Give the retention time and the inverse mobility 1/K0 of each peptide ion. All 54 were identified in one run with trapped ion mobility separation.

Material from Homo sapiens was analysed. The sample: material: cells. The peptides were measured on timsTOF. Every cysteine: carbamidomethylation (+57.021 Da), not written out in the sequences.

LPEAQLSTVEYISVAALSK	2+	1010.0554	79.8	1.214
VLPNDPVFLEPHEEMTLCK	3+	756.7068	59.3	0.925
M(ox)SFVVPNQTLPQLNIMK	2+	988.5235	72.6	1.185
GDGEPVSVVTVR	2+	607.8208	31.1	0.924
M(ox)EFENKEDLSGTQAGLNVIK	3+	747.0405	40.7	1.041
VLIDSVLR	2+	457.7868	49.0	0.832
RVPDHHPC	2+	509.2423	6.7	0.852
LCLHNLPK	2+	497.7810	21.9	0.887
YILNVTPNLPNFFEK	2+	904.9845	82.1	1.117
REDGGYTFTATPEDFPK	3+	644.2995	43.8	0.942
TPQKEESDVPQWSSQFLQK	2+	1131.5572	47.8	1.274
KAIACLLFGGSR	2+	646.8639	48.1	0.964
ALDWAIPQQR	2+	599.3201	48.4	0.909
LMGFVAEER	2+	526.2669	39.5	0.865
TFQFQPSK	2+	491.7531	27.4	0.843
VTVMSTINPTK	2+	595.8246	32.6	0.907
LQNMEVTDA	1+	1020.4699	28.7	1.147
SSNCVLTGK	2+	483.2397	10.8	0.820
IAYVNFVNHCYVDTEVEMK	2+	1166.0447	79.3	1.287
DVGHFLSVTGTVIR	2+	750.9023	59.3	1.054
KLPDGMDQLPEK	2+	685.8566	29.6	0.980
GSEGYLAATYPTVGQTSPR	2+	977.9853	43.0	1.160
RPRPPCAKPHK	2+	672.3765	6.4	0.974
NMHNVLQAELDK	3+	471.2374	32.6	0.783
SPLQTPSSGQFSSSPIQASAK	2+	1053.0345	40.2	1.212
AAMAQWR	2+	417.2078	19.4	0.774
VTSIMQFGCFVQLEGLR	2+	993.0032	83.6	1.194
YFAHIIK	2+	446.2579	23.7	0.837
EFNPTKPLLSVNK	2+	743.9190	41.5	1.033
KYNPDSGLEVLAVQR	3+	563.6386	42.5	0.876
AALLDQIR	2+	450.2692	37.4	0.830
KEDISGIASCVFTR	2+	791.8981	47.9	1.048
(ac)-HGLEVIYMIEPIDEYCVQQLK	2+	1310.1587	86.7	1.350
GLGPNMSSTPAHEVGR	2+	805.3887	22.6	1.026
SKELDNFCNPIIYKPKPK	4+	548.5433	32.3	0.830
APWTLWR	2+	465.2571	58.4	0.807
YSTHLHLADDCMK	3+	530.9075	21.6	0.856
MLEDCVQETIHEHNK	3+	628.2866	27.3	0.855
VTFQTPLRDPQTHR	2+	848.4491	25.6	1.097
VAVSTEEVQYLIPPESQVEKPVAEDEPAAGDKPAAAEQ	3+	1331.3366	60.0	1.189
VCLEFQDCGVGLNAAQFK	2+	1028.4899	63.4	1.222
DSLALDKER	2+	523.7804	13.3	0.897
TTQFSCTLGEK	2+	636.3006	23.7	0.946
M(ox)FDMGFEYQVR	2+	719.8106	55.3	0.991
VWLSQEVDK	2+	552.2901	34.0	0.886
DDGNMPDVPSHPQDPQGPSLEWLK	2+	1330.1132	60.6	1.329
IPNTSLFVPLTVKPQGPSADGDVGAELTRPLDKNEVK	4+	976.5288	65.3	1.195
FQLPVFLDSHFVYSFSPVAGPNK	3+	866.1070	85.7	0.989
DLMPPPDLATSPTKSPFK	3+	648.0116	50.1	0.872
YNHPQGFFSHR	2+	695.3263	15.9	0.972
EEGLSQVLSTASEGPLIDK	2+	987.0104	67.6	1.185
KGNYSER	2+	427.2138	4.2	0.785
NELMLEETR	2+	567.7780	30.5	0.898
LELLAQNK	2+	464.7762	26.0	0.813